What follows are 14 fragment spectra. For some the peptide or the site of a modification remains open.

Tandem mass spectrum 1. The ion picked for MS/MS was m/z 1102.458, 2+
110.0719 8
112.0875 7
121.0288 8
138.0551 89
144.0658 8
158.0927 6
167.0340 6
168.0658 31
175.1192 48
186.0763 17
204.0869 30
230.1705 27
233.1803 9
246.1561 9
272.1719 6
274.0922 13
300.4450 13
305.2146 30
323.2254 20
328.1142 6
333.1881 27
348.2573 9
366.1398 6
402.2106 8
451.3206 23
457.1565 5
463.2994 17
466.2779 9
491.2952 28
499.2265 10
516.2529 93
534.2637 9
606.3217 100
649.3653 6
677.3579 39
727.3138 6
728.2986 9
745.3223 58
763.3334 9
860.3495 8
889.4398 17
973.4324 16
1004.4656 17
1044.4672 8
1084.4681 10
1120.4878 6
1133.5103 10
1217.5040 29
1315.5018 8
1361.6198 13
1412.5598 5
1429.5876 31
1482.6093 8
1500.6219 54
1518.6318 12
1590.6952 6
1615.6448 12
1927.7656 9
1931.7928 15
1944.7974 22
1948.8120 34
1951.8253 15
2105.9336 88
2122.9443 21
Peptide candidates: {"[+304.2071]-WDAPDDELDNDNS[+79.9663]SAR": "very strong"}
Protein: Spectrin beta chain, erythrocytic (SPTB, P11277)
Fragment assignments:
b2	606.32
y5-H3PO4	516.25
y7-H3PO4	745.32
y14-H3PO4	1500.62
y1	175.12
b3	677.36
y13-H3PO4	1429.59
tag ion	305.21
y11-H3PO4	1217.50
b1	491.30
y3	333.19
b6	1004.47
a1	463.30
b5	889.44
y9-H3PO4	973.43
b9	1361.62
y15-H3PO4	1615.64
b7	1133.51
y2	246.16
y4-H3PO4	402.21
y8-H3PO4	860.35
imm. R-NH3	112.09
y1-NH3	158.09
a3	649.37
int PDD	328.11
b11	1590.70
int PDDE	457.16

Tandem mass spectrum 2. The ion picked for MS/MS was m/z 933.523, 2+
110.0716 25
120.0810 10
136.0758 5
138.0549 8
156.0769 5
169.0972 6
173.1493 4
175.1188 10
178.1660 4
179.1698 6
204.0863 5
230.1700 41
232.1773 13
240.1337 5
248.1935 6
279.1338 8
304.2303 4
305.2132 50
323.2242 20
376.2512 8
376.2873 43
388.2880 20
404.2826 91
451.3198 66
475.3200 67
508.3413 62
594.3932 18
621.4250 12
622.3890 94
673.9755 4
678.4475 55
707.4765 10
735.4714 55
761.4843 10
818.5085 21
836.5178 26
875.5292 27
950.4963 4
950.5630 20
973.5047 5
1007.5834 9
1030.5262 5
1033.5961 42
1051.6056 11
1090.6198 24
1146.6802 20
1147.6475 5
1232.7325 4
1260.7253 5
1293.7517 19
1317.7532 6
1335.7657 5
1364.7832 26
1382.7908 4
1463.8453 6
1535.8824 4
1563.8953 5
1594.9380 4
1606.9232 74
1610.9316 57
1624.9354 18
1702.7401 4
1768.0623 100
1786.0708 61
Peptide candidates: {"[+304.2071]-VAFITGGGT[+79.9663]GLGK[+304.2071]": "strong"}
Protein: 2,4-dienoyl-CoA reductase [(3E)-enoyl-CoA-producing], mitochondrial (DECR1, Q16698)
Fragment assignments:
b3	622.39
b1	404.28
b2	475.32
y1	451.32
y2	508.34
y4	678.45
b4	735.47
tag ion	305.21
a1	376.29
y9-H3PO4	1033.60
b6-H2O	875.53
b5	836.52
y12-H3PO4	1364.78
b9-H3PO4	1090.62
b5-H2O	818.51
b7	950.56
y10-H3PO4	1146.68
y11-H3PO4	1293.75
a3	594.39
y3	621.43
a4	707.48
imm. F	120.08
y5-H3PO4	761.48
b8	1007.58
b12-H3PO4	1317.75
b11-H3PO4	1260.73
y8	1030.53
y7	973.50
b10-H3PO4	1147.65

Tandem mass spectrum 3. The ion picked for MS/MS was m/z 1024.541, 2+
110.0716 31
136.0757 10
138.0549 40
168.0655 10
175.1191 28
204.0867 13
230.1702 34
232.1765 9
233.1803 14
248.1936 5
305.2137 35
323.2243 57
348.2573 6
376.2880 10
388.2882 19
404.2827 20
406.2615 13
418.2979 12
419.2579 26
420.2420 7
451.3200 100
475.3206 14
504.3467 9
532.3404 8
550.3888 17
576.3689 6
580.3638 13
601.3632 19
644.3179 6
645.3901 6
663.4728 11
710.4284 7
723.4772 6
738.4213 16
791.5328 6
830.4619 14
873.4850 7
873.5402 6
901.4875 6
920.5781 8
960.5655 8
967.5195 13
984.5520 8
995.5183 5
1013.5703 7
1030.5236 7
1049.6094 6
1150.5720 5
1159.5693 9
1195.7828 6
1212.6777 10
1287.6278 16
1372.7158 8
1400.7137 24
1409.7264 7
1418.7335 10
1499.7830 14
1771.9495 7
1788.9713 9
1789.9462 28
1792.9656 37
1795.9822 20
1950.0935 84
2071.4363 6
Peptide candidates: {"[+304.2071]-NIS[+79.9663]HYEEQLVK[+304.2071]": "very strong"}
Protein: cAMP-dependent protein kinase type II-alpha regulatory subunit (PRKAR2A, P13861)
Fragment assignments:
y1	451.32
tag ion	305.21
imm. H	110.07
b1	419.26
b9-H3PO4	1400.71
b3-H3PO4	601.36
y2	550.39
b4-H3PO4	738.42
b8-H3PO4	1287.63
b10-H3PO4	1499.78
y3	663.47
y7	1212.68
imm. Y	136.08
a2	504.35
b7-H3PO4	1159.57
y5	920.58
b2	532.34
b6-H3PO4	1030.52
y4	791.53
y6	1049.61
b5-H3PO4	901.49
b8-H3PO4²⁺	644.32

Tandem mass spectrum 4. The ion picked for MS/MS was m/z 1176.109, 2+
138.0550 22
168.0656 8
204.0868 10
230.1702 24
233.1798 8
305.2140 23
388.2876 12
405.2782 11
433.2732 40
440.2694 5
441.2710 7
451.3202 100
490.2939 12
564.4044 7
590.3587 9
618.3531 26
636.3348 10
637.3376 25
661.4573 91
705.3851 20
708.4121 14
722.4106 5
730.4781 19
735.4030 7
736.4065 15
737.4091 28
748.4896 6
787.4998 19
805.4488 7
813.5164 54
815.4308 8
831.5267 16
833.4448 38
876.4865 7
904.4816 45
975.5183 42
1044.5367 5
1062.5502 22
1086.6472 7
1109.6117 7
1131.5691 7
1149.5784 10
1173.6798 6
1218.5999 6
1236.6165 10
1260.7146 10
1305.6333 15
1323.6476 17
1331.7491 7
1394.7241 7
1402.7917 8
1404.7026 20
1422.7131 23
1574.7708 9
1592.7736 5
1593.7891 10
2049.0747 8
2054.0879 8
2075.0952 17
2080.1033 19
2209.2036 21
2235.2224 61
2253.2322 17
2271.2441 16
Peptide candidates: {"[+304.2071]-QGQSQAASSSSVTS[+79.9663]PIK[+304.2071]": "moderate", "[+304.2071]-QGQSQAASSSSVT[+79.9663]SPIK[+304.2071]": "very weak"}
The site of the modification is ambiguous.
Protein: Cyclin-T2 (CCNT2, O60583)
Fragment assignments (best match):
y1	451.32
y3	661.46
b6	904.48
b7	975.52
b1	433.27
b5	833.44
b3	618.35
b12	1422.71
tag ion	305.21
b8	1062.55
b4	705.39
b12-H2O	1404.70
y4-H3PO4	730.48
b11	1323.65
y5-H3PO4	831.53
b11-H2O	1305.63
b2	490.29
a1	405.28
b10	1236.62
b9	1149.58
y9-H2O²⁺	636.33
a3	590.36
b5-H2O	815.43
a5	805.45
b9-H2O	1131.57
a12	1394.72
a6	876.49
y2	564.40
b10-H2O	1218.60
b8-H2O	1044.54
b14-H3PO4	1592.77

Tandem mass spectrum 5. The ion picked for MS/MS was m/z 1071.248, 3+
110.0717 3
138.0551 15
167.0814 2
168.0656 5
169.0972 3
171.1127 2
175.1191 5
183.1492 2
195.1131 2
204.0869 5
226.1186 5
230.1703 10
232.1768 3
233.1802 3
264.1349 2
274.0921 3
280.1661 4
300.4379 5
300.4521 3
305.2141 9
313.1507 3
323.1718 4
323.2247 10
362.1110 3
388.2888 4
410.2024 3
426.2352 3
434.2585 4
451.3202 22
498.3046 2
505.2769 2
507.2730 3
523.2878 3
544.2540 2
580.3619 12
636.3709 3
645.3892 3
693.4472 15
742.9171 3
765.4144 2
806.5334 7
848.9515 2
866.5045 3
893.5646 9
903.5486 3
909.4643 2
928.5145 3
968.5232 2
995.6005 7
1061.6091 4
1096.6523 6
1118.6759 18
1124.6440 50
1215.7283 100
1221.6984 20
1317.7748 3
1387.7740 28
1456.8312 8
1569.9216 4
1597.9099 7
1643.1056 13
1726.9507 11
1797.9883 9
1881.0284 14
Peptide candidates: {"[+304.2071]-EK[+304.2071]EEPPS[+79.9663]PIEATPPQSLLEK[+304.2071]": "very strong"}
Protein: Lysine-specific demethylase PHF2 (PHF2, O75151)
Fragment assignments:
y8	1215.73
b4	1124.64
b7-H3PO4	1387.77
y1	451.32
b5	1221.70
y7	1118.68
y3	693.45
y2	580.36
b10-H3PO4	1726.95
b11-H3PO4	1797.99
y5	893.56
tag ion	305.21
b9-H3PO4	1597.91
b3	995.60
y4	806.53
a4	1096.65
int PQ	226.12
int PPQ	323.17
b1	434.26
int PPQSL	523.29
int PPS[+79.9663]	362.11
int PPQSLL	636.37
int PQS	313.15
int PPQS	410.20
int PQSL	426.24
b8-H3PO4²⁺	742.92
b3²⁺	498.30
int PP	195.11

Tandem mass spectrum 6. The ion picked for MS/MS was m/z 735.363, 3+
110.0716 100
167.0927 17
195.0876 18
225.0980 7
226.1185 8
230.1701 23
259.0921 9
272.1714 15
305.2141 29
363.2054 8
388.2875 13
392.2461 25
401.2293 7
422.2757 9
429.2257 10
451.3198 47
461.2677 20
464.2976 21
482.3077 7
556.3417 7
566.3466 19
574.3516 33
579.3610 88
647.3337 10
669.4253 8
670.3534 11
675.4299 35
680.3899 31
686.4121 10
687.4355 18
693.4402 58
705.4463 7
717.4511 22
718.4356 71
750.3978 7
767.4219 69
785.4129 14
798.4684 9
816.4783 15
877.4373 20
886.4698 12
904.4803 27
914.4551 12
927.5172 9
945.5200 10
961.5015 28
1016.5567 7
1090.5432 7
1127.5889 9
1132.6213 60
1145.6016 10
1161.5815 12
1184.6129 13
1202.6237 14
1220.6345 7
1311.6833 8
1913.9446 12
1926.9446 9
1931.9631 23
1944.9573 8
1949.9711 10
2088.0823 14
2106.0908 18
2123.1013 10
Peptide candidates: {"[+304.2071]-SS[+79.9663]LLEEAEGHSNDK[+304.2071]": "strong"}
Protein: A-kinase anchor protein SPHKAP (SPHKAP, Q2M3C7)
Fragment assignments:
imm. H	110.07
y4	767.42
y1	451.32
b3-H3PO4	574.35
y3	680.39
tag ion	305.21
y6	961.50
y5	904.48
b1	392.25
b2-H3PO4	461.27
y2	566.35
b4-H3PO4	687.44
int GH	195.09
int GH-CO	167.09
b5-H3PO4	816.48
b9-H3PO4	1202.62
b4	785.41
b5	914.46
y5-H2O	886.47
y8	1161.58
b6-H3PO4	945.52
b8-H3PO4	1145.60
int EE	259.09
b7-H3PO4	1016.56
y7	1090.54
y4-NH3	750.40
int HS	225.10

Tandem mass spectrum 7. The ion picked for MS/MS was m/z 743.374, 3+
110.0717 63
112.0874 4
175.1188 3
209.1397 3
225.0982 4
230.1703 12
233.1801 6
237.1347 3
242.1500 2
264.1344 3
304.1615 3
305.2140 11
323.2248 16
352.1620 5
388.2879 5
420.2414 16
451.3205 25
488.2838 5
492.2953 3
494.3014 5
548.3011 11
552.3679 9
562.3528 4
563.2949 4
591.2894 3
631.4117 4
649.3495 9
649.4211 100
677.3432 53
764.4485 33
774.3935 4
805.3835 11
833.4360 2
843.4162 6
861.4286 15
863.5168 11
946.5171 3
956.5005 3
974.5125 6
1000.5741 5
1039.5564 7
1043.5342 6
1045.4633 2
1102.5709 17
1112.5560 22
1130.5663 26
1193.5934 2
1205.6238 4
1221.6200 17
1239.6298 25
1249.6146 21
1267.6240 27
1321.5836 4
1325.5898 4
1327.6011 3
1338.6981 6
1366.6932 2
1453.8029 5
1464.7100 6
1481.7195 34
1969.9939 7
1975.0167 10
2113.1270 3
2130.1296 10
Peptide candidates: {"[+304.2071]-DQEPSLS[+79.9663]SHVDPTK[+304.2071]": "strong", "[+304.2071]-DQEPSLSS[+79.9663]HVDPTK[+304.2071]": "very weak"}
The site of the modification is ambiguous.
Protein: Tight junction protein 1 (TJP1, Q07157)
Fragment assignments (best match):
y3	649.42
imm. H	110.07
b3	677.34
b11-H3PO4	1481.72
y4	764.45
b9-H3PO4	1267.62
b8-H3PO4	1130.57
y1	451.32
b1	420.24
b5	861.43
tag ion	305.21
b2	548.30
y5	863.52
y2	552.37
a3	649.35
b7-H3PO4	1043.53
b6	974.51
b5-H2O	843.42
y11-H3PO4	1453.80
y6	1000.57
int HVD	352.16
y3-H2O	631.41
int SH	225.10
b4	774.39
b6-H2O	956.50
int HV-CO	209.14
int HV	237.13
a6	946.52
b10-H3PO4	1366.69
a5	833.44

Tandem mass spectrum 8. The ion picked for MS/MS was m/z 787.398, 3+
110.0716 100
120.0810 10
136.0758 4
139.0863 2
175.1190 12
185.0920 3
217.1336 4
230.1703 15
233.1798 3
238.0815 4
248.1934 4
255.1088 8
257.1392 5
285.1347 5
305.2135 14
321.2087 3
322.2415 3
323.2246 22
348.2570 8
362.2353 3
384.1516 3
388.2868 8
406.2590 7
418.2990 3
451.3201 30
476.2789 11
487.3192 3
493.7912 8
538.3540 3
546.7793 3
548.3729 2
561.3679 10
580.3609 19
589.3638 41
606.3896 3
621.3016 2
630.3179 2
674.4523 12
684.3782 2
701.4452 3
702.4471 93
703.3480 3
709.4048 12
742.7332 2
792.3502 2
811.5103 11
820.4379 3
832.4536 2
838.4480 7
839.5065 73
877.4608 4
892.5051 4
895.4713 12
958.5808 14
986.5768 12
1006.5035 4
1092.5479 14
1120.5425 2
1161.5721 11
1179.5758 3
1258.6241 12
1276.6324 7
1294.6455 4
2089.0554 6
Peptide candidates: {"[+304.2071]-GNLLHFPSS[+79.9663]QGEEEK[+304.2071]": "strong", "[+304.2071]-GNLLHFPS[+79.9663]SQGEEEK[+304.2071]": "very weak"}
The site of the modification is ambiguous.
Protein: TP53-binding protein 1 (TP53BP1, Q12888)
Fragment assignments (best match):
imm. H	110.07
b4	702.45
b5	839.51
b3	589.36
y1	451.32
y2	580.36
y7-H3PO4	1092.55
a6	958.58
tag ion	305.21
y3	709.40
b6	986.58
y5	895.47
a4	674.45
b2	476.28
a5	811.51
a3	561.37
imm. F	120.08
b6²⁺	493.79
y9-H3PO4	1276.63
y4	838.45
int HF	285.13
int HF-CO	257.14
y5-H2O	877.46
y6-NH3	1006.50
int PS	185.09
y4-H2O	820.44
y8-H3PO4	1179.58
y7-H3PO4²⁺	546.78
b1	362.24
b10-H3PO4²⁺	684.38

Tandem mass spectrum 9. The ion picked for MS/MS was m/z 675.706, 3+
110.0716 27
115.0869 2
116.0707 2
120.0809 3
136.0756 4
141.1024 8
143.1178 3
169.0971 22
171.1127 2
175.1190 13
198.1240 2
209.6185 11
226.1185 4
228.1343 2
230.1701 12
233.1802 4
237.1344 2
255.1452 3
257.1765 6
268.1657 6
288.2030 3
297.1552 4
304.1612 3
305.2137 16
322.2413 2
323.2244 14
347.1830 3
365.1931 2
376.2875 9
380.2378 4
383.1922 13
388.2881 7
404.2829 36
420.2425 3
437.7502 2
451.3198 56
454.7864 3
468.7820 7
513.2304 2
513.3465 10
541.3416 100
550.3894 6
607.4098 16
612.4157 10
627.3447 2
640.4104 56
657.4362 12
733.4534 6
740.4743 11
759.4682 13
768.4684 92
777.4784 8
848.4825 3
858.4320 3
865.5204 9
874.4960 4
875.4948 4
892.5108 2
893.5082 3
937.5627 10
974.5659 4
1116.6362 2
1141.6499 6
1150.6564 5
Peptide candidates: {"[+304.2071]-VHVQPAVDTS[+79.9663]GVK[+304.2071]": "moderate", "[+304.2071]-VHVQPAVDT[+79.9663]SGVK[+304.2071]": "very weak"}
The site of the modification is ambiguous.
Protein: Filamin-C (FLNC, Q14315)
Fragment assignments (best match):
b2	541.34
b4	768.47
y1	451.32
b3	640.41
b1	404.28
imm. H	110.07
int PA	169.10
tag ion	305.21
y3	607.41
int PAVD	383.19
a4	740.47
a3	612.42
a2	513.35
b5	865.52
a1	376.29
y5-H3PO4	777.48
int PA-CO	141.10
b6²⁺	468.78
int PAV	268.17
y2	550.39
b8	1150.66
int QP	226.12
int QPA	297.16
y5-NH3	858.43
int AV-CO	143.12
int HV	237.13
int HVQ	365.19
int AV	171.11
int QP-CO	198.12
int VQ	228.13
y6-H3PO4	892.51

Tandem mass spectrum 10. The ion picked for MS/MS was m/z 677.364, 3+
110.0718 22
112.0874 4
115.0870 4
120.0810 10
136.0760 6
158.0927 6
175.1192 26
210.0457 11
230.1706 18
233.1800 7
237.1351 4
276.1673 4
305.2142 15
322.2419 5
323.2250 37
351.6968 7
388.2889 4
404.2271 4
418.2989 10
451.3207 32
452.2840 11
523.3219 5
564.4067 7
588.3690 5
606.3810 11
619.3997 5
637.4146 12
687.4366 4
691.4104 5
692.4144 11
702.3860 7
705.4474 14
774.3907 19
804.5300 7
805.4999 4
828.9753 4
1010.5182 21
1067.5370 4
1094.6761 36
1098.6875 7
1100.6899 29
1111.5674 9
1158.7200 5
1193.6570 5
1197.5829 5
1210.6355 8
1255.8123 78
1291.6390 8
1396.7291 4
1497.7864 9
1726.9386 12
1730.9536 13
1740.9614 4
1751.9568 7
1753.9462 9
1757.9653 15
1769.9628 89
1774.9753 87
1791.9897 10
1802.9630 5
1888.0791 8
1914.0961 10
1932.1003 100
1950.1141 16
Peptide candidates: {"[+304.2071]-LTSVVTPRPFGS[+79.9663]QTR": "strong"}
Protein: LIM domain only protein 7 (LMO7, Q8WWI1)
Fragment assignments:
y1	175.12
y7-H3PO4	774.39
tag ion	305.21
b4	705.45
b3	606.38
imm. F	120.08
b1	418.30
y1-NH3	158.09
b3-H2O	588.37
b8	1158.72
y3	404.23
imm. R-NH3	112.09
b4-H2O	687.44
y2	276.17
b13-H3PO4²⁺	828.98

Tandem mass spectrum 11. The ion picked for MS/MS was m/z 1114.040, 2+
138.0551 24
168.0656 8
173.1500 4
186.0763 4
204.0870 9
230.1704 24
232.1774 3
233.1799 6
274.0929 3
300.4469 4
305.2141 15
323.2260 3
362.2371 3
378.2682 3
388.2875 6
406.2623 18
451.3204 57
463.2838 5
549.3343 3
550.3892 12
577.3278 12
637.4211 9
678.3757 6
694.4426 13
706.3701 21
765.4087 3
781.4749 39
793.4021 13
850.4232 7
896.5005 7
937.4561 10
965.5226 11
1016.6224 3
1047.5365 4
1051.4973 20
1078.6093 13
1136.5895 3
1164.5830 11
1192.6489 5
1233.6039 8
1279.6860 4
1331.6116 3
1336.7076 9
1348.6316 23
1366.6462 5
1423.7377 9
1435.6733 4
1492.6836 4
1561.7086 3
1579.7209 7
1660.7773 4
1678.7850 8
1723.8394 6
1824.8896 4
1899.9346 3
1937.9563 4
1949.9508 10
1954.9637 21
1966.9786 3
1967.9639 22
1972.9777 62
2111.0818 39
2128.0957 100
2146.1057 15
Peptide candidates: {"[+304.2071]-TGNESGSNLS[+79.9663]DSGSVK[+304.2071]": "very strong"}
Protein: CAP-Gly domain-containing linker protein 2 (CLIP2, Q9UDT6)
Fragment assignments:
y1	451.32
y5	781.47
b11-H3PO4	1348.63
b4	706.37
b8	1051.50
b1	406.26
tag ion	305.21
b5	793.40
y8-H3PO4	1078.61
y4	694.44
y2	550.39
b3	577.33
y7-H3PO4	965.52
b9	1164.58
b7	937.46
y3	637.42
y12-H3PO4	1423.74
y11-H3PO4	1336.71
b10-H3PO4	1233.60
b15-H3PO4	1678.79
y6	896.50
b14-H3PO4	1579.72
b6	850.42
y15-H3PO4	1723.84
a4	678.38
y9-H3PO4	1192.65
b2	463.28
b13-H3PO4	1492.68
b12-H3PO4	1435.67
y10-H3PO4	1279.69
a1	378.27
a3	549.33
a5	765.41
a9	1136.59

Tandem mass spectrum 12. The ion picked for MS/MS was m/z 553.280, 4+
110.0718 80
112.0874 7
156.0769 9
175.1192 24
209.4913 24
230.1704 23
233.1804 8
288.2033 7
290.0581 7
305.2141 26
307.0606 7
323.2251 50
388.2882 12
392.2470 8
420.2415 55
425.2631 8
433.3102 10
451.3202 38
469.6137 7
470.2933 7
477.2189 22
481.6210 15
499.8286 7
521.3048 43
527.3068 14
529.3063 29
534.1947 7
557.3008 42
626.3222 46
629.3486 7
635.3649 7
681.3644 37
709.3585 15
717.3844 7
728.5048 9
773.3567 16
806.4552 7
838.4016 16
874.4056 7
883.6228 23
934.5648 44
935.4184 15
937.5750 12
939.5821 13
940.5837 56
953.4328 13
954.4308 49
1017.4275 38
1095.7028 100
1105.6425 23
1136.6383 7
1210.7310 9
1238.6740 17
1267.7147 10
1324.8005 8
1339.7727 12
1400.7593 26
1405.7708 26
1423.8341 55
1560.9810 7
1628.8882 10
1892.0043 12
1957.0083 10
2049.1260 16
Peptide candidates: {"[+304.2071]-DHS[+79.9663]M[+15.9949]EDPDK[+304.2071]K[+304.2071]": "very strong"}
Protein: (E3-independent) E2 ubiquitin-conjugating enzyme (UBE2O, Q9C0C9)
Fragment assignments:
y4	1095.70
imm. H	110.07
b1	420.24
b3-H3PO4	626.32
b2	557.30
y1	451.32
b6-H3PO4	1017.43
a2	529.31
tag ion	305.21
y2	883.62
b4-H3PO4	773.36
y6	1339.77
y1-H2O	433.31
y5	1210.73
a1	392.25
y3²⁺	499.83

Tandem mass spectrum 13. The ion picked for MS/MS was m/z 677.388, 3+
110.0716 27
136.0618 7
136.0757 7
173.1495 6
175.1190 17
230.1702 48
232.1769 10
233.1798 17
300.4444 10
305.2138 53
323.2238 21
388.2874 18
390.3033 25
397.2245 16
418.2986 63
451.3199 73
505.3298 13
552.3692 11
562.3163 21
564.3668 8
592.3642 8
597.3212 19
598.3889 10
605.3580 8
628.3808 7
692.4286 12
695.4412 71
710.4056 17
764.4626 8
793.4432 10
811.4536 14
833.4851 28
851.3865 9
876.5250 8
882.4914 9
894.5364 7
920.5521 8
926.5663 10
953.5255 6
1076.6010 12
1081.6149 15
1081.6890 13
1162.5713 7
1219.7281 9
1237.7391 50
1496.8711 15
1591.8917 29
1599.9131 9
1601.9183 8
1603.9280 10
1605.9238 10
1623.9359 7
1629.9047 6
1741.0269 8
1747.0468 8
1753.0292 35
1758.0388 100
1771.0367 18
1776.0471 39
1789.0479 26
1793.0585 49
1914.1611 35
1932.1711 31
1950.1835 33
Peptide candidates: {"[+304.2071]-ISSGK[+304.2071]SS[+79.9663]PFK[+304.2071]": "strong", "[+304.2071]-ISSGK[+304.2071]S[+79.9663]SPFK[+304.2071]": "very weak"}
The site of the modification is ambiguous.
Protein: Caveolae-associated protein 2 (CAVIN2, O95810)
Fragment assignments (best match):
y1	451.32
y3	695.44
b1	418.30
tag ion	305.21
b7-H3PO4	1237.74
a1	390.30
b5	1081.69
b2	505.33
y2	598.39
a3	564.37
y4-H3PO4	764.46
b3	592.36

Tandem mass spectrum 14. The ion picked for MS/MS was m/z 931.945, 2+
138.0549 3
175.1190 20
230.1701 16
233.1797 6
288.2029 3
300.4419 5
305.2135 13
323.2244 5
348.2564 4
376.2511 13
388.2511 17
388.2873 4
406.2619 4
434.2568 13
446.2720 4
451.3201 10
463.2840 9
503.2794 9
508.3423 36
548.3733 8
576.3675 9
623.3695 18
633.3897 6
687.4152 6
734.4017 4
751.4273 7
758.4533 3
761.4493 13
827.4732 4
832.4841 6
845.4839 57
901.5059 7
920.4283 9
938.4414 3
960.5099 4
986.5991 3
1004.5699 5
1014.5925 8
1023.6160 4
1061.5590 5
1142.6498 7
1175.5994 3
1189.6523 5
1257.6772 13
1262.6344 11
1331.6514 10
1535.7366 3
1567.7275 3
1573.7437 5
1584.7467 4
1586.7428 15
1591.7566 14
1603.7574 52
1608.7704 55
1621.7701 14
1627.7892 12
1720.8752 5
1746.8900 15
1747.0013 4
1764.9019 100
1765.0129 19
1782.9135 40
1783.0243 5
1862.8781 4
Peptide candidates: {"[+304.2071]-ES[+79.9663]SNTDSAGALGTLR": "strong"}
Protein: Nitric oxide synthase 3 (NOS3, P29474)
Fragment assignments:
y9	845.48
y1	175.12
tag ion	305.21
b1	434.26
y13	1262.63
y14-H3PO4	1331.65
b2-H3PO4	503.28
b6-H3PO4	920.43
y7	687.42
y11	1061.56
p	1862.88
a1	406.26
y10	960.51
y4	446.27
y9-H2O	827.47
y2	288.20
y8	758.45
y12	1175.60

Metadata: Origin (species): Homo sapiens. Protein cleavage by trypsin. The experiment used Q Exactive HF-X as its mass spectrometer. Fragments with a clear isotope pattern were recalculated as singly charged ions.